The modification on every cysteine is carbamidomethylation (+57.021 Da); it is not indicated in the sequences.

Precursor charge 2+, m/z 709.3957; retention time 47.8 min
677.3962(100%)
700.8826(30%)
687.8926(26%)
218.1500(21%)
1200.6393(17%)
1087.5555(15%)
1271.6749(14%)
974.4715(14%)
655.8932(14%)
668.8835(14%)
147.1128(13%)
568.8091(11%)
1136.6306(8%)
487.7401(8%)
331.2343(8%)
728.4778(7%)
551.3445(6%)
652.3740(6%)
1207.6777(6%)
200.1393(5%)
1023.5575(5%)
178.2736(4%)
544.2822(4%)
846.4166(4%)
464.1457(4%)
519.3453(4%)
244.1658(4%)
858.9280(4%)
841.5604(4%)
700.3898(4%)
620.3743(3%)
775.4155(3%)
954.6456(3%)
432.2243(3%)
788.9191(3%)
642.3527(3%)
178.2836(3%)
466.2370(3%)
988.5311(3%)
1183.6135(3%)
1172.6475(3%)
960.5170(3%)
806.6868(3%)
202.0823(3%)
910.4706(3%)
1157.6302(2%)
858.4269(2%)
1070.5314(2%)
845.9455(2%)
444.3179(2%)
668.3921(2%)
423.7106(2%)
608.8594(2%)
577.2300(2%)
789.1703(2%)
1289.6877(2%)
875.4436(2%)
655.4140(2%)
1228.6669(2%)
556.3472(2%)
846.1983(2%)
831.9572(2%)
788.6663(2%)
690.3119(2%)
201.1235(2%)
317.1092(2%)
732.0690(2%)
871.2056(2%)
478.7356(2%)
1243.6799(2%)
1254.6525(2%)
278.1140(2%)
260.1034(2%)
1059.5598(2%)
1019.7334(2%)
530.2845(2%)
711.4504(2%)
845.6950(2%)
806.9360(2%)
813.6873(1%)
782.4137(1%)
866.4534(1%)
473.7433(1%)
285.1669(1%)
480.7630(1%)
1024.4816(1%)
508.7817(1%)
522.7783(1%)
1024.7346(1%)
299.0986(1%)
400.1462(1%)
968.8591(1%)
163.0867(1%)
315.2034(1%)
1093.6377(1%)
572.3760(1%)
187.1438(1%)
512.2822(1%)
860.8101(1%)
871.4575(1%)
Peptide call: (carb)-ASDM(ox)LIRQLLAK
Confidence in the match: 90%
Elemental formula: C60H108N18O19S
Precursor error: +0.7 ppm
Cleavages seen: 11 of 11
Neutral mass: 1416.777 Da
What each peak is: 147.11: y1; 218.15: y2; 331.23: y3; 444.32: y4; 572.38: y5; 728.48: y6; 841.56: y7; 954.65: y8; 551.34: y9 2+; 608.86: y10 2+; 652.37: y11 2+; 202.08: b2; 317.11: b3; 464.15: b4; 577.23: b5; 690.31: b6; 846.42: b7; 423.71: b7 2+; 974.47: b8; 487.74: b8 2+; 1087.56: b9; 544.28: b9 2+; 1200.64: b10; 1271.67: b11; 200.14: y2-H2O; 201.12: y2-NH3; 711.45: y6-NH3; 519.35: y9-CH4SO 2+; 620.37: y11-CH4SO 2+; 299.10: b3-H2O; 400.15: b4-CH4SO; 782.41: b7-CH4SO; 910.47: b8-CH4SO; 478.74: b8-H2O 2+; 1023.56: b9-CH4SO; 1070.53: b9-NH3; 1183.61: b10-NH3; 1207.68: b11-CH4SO; 1254.65: b11-NH3; 1059.56: a9; 1172.65: a10; 1243.68: a11; 677.40: prec-CH4SO 2+; 700.39: prec-H2O 2+; 700.88: prec-NH3 2+; 285.17: int. RQ

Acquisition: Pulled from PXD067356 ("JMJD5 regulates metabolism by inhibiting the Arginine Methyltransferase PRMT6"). Species in the dataset: Homo sapiens and Mus musculus. Sample details: genotype: JMJD5 wild type. Enzymatic digestion was performed using trypsin. The spectra come from Orbitrap Fusion Lumos, and fragmentation was by HCD.